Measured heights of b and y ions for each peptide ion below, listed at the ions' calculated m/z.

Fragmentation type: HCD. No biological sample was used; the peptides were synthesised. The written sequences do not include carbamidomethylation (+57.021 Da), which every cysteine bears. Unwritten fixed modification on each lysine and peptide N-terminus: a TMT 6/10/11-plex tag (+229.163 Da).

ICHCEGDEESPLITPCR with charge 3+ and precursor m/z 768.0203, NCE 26
175.119 6 (y1)
320.676 4 (b3^2)
343.254 2 (b1)
400.691 13 (b4^2)
428.739 30 (y7^2)
432.202 31 (y3)
465.212 29 (b5^2)
472.255 6 (y8^2)
493.723 14 (b6^2)
503.285 6 (b2)
533.250 54 (y4)
551.236 81 (b7^2)
615.758 59 (b8^2)
640.344 22 (b3)
646.334 32 (y5)
680.279 76 (b9^2)
723.795 86 (b10^2)
759.418 25 (y6)
772.321 18 (b11^2)
800.375 5 (b4)
828.863 30 (b12^2)
856.471 100 (y7)
885.405 13 (b13^2)
929.417 4 (b5)
935.929 6 (b14^2)
943.503 44 (y8)
986.439 3 (b6)
1072.546 23 (y9)
1101.465 6 (b7)
1201.588 10 (y10)
1230.508 4 (b8)
1316.615 5 (y11)
1359.551 11 (b9)
1373.637 9 (y12)
1446.583 11 (b10)
1502.679 3 (y13)

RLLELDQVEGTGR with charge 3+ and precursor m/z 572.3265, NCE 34
175.119 6 (y1)
193.639 3 (b1^2)
232.140 2 (y2)
250.181 1 (b2^2)
306.723 2 (b3^2)
333.188 2 (y3)
371.245 21 (b4^2)
390.210 23 (y4)
427.787 5 (b5^2)
485.300 100 (b6^2)
519.252 25 (y5)
549.329 32 (b7^2)
598.864 9 (b8^2)
618.321 11 (y6)
663.385 8 (b9^2)
691.896 3 (b10^2)
741.482 2 (b4)
742.420 1 (b11^2)
746.379 12 (y7)
770.930 2 (b12^2)
861.406 4 (y8)
969.593 2 (b6)
974.490 2 (y9)
1097.652 2 (b7)

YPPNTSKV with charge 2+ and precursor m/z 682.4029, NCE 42
393.234 96 (b1)
437.763 20 (y6^2)
475.344 20 (y2)
486.290 49 (y7^2)
490.286 11 (b2)
562.376 31 (y3)
663.424 32 (y4)
701.382 4 (b4)
777.467 29 (y5)
802.430 2 (b5)
874.520 54 (y6)
889.462 2 (b6)
971.572 100 (y7)

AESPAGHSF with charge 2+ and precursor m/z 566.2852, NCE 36
166.086 3 (y1)
253.118 4 (y2)
301.207 4 (b1)
390.177 5 (y3)
430.250 12 (b2)
440.230 14 (b7^2)
447.199 2 (y4)
483.746 17 (b8^2)
517.282 25 (b3)
614.335 2 (b4)
615.289 2 (y6)
685.372 31 (b5)
742.393 100 (b6)
879.452 1 (b7)

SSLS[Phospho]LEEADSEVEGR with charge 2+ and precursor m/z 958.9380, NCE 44
175.119 58 (y1)
232.140 100 (y2)
317.202 54 (b1)
361.183 18 (y3)
404.234 64 (b2)
460.251 39 (y4)
517.318 26 (b3)
589.294 7 (y5)
676.326 94 (y6)
791.353 5 (y7)
862.390 14 (y8)
991.433 8 (y9)
1120.475 4 (y10)
1233.559 4 (y11)

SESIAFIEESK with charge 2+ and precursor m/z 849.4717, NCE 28
317.202 31 (b1)
376.276 49 (y1)
446.245 72 (b2)
463.308 96 (y2)
533.277 64 (b3)
592.350 64 (y3)
646.361 93 (b4)
717.398 100 (b5)
721.393 87 (y4)
834.477 86 (y5)
864.466 87 (b6)
977.551 45 (b7)
981.545 59 (y6)
1052.583 68 (y7)
1106.593 36 (b8)
1165.667 12 (y8)
1235.636 24 (b9)
1252.699 26 (y9)
1322.668 9 (b10)
1381.741 8 (y10)

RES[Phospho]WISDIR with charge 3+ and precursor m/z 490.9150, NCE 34
175.119 17 (y1)
193.639 3 (b1^2)
258.161 6 (b2^2)
288.203 100 (y2)
341.660 3 (b3^2)
386.271 1 (b1)
515.314 1 (b2)
592.271 12 (b7^2)
603.346 5 (y5)
789.425 4 (y6)